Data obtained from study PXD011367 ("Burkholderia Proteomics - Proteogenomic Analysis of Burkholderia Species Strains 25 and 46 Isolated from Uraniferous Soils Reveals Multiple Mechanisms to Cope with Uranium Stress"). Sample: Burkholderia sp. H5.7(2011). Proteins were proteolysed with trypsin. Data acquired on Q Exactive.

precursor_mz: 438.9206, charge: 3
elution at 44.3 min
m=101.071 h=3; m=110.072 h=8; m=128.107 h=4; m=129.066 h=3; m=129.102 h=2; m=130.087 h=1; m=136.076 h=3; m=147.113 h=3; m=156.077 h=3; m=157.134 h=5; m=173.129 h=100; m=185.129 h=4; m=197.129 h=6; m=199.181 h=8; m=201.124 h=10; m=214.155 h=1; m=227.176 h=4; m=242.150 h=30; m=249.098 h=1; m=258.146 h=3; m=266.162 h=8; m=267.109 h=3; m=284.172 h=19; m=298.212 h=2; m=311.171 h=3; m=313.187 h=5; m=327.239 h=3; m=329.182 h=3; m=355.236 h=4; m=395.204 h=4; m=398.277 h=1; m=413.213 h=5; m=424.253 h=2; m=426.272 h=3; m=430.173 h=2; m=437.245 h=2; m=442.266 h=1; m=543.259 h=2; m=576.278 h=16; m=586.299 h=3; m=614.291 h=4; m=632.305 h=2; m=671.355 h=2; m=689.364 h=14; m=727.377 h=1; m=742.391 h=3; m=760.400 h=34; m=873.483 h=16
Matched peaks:
y1+ +K	147.113
y2+ +H	284.172
y3+ +E	413.213
y4+ +Y	576.278
y5+ +L	689.364
y6+ +A	760.400
y7+ +I	873.483
y7++	437.245
b2+ +SL	201.124
b3+ +G	258.146
b4+ +A	329.182
b5+ +L	442.266
y1-H2O+	129.102
y1-NH3+	130.087
y2-H2O+	266.162
y3-H2O+	395.204
y5-H2O+	671.355
y6-H2O+	742.391
b4-H2O+	311.171
b5-H2O+	424.253
a2+	173.129
int(GA-CO)	101.071
int(GA)	129.066
int(AL-CO)	157.134
int(AL)	185.129
int(LI-CO)	199.181
int(LI)	227.176
int(LGA)	242.150
int(EH-H2O)	249.098
int(EH)	267.109
int(ALI)	298.212
int(LGAL)	355.236
int(YEH)	430.173
int(LYEH)	543.259
imm(H)	110.072
imm(Y)	136.076
Leading candidate: SLGALIALYEHK [very strong]
Elemental formula: C61H99N15O17
Calculated mass: 1313.7343 Da
Explained intensity: 90%
Backbone bonds with an ion: 10 of 11
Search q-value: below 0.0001
From protein: Glucose-6-phosphate isomerase (pgi, A0AA40UZ99)
Measured neutral mass: 1313.740 Da
Stretches of unproven order: S1-L2